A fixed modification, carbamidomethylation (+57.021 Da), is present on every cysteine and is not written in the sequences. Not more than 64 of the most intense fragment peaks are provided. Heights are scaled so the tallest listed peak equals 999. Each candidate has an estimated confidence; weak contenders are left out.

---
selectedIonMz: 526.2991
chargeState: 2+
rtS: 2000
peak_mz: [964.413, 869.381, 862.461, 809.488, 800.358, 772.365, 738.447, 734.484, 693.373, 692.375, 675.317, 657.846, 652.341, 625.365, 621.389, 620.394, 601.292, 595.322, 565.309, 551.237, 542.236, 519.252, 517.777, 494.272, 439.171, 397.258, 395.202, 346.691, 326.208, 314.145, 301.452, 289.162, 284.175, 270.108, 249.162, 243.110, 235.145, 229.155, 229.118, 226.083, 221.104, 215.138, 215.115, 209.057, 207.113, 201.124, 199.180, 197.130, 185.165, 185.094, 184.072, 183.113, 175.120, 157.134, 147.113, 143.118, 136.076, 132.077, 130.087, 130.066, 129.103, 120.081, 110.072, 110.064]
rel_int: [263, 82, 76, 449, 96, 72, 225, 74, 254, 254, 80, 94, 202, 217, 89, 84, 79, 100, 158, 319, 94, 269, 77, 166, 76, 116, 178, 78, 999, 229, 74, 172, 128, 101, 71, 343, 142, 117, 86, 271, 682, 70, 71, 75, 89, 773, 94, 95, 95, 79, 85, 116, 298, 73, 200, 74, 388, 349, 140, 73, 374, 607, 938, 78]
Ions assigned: y1 (147.113), y2 (284.175), y3 (397.258), y5 (625.365), y6 (738.447), y7 (809.488), b2 (243.110), b3 (314.145), y1-H2O (129.103), y1-NH3 (130.087), y4-H2O (494.272), b2-NH3 (226.083), a2 (215.115), precursor-NH3^2 (517.777), Imm-H (110.072)
Proposed sequence: NQALLDLHK (99%)
Modified residues: none
Monoisotopic mass: 1050.5822 Da
Error: +1.4 ppm
Matched intensity: 30%
Bond coverage: 6 of 8
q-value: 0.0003
Termini: one end was not made by the enzyme
Stretches of unproven order: N1-Q2, L5-D6

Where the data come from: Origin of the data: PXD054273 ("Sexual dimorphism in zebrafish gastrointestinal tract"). The material is from Danio rerio. Conditions of this sample: material: gastrointestinal tract. Cleavage enzyme: trypsin. The instrument was Q Exactive HF, and the fragmentation method was HCD.